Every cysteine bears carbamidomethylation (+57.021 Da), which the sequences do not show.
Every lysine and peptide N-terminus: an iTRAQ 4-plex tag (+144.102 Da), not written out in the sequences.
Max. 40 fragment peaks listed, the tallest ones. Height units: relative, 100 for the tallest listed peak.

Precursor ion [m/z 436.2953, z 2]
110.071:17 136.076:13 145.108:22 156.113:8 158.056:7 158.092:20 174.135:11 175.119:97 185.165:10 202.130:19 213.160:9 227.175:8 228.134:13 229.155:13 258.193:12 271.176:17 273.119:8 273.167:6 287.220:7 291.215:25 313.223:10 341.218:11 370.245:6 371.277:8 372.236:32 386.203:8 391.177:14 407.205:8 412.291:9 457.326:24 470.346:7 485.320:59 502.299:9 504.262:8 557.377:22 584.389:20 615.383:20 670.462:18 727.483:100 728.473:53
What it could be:
1. GLGLVIR (confidence 50%)
2. GLGIVLR (confidence 50%)
These differ only by I and L, which have the same mass.
Assignments, assuming the first:
ion	m/z
tag ion	145.108
y1-NH3	158.092
a1	174.135
y1	175.119
int. LV-CO	185.165
b1	202.130
int. LV	213.160
y2-NH3	271.176
a2	287.220
y3-NH3	370.245
b3	372.236
a4	457.326
b4	485.320
y5	557.377
b5	584.389
y6	670.462

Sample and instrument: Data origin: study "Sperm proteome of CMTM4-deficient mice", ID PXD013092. The sample derives from Mus musculus. Digestion was done with trypsin. MS instrument: Q Exactive.